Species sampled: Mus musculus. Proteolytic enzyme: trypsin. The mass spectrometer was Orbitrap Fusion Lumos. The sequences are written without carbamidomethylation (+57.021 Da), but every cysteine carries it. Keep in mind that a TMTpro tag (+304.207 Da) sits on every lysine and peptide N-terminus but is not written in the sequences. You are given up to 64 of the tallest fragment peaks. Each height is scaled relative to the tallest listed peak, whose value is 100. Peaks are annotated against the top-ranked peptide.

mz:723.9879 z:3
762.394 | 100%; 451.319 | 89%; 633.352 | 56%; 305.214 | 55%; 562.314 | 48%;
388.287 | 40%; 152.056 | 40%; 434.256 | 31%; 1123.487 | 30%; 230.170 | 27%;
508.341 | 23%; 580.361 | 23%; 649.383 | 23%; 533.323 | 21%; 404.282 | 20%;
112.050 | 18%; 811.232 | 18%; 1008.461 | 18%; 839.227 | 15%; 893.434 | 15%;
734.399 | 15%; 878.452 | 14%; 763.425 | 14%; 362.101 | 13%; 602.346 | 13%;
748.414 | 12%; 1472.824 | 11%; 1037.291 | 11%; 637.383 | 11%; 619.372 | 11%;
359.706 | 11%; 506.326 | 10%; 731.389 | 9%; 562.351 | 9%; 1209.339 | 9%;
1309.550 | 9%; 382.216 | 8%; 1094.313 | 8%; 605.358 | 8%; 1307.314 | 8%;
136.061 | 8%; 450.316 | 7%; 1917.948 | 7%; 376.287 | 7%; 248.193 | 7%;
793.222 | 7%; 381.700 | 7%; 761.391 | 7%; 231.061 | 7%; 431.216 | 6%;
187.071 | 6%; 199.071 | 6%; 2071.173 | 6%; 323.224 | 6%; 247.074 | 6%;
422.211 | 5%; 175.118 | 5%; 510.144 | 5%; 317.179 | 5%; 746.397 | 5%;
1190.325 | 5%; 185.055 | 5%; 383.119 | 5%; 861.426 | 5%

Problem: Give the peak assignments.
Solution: 187.071 DA internal, 231.061 DD internal, 247.074 MD internal, 305.214 intact tag, 362.101 MDD internal, 382.216 y4-H3PO4^2, 434.256 b1, 451.319 y1, 562.314 b2, 562.351 y2-H2O, 580.361 y2, 605.358 a3, 633.352 b3, 649.383 y3-H3PO4, 734.399 a4, 762.394 b4, 763.425 y4-H3PO4, 878.452 y5-H3PO4, 893.434 b5, 1008.461 b6, 1123.487 b7, 1309.550 b9

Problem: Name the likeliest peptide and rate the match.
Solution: EQAEMDDADNS(+79.97)EK (99%)

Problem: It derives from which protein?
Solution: Serine/threonine-protein kinase PRP4 homolog (Prp4k, Q61136), residues 11 to 23; the same sequence is also encoded elsewhere (other genes: 1).

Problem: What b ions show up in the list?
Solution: b1, b2, b3, b4, b5, b6, b7 and b9.